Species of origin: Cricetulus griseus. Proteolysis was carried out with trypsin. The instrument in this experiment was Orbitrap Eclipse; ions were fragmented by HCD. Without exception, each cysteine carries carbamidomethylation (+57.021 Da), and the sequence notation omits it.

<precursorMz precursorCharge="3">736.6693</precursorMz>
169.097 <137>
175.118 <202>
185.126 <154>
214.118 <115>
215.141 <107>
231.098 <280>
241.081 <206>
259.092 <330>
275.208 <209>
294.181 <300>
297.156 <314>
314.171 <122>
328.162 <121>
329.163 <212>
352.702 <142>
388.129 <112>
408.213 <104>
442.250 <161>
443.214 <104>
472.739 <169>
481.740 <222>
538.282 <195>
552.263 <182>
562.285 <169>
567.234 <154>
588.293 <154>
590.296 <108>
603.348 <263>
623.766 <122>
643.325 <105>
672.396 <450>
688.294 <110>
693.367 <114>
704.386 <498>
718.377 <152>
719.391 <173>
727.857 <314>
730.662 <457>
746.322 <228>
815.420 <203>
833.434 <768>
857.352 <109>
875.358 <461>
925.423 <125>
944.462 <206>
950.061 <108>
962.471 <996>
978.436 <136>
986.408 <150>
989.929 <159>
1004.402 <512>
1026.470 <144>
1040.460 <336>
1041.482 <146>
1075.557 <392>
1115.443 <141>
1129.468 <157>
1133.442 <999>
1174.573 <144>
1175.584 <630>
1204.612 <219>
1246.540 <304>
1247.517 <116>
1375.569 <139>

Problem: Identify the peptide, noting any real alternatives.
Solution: KTEEEEEEELEETAQEKK - confident, 99%

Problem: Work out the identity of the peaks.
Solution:
231.098,internal TE
241.081,internal EE-H2O
259.092,internal EE
275.208,y2+
352.702,y6++
408.213,y7-H2O++
472.739,y8-H2O++
481.740,y8++
538.282,y9++
567.234,b9++
603.348,y5+
623.766,b10++
688.294,b11++
704.386,y6+
730.662,parent-H2O+++
746.322,b6+
815.420,y7-H2O+
833.434,y7+
857.352,b7-H2O+
875.358,b7+
925.423,y15++
944.462,y8-H2O+
962.471,y8+
986.408,b8-H2O+
989.929,y16++
1004.402,b8+
1040.460,y17++
1075.557,y9+
1115.443,b9-H2O+
1133.442,b9+
1204.612,y10+
1246.540,b10+
1375.569,b11+

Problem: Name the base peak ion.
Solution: m/z 1133.442: b9+, the first 9 residues (KTEEEEEEE), charge 1+.

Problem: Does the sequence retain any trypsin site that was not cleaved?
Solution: Yes; the enzyme missed 2, after K1 and K17.

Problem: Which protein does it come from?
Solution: U3 small nucleolar RNA-interacting protein 2 (H671_4g12098, A0A061I863), residues 19 to 36 (not unique: other genes encoding it, 1).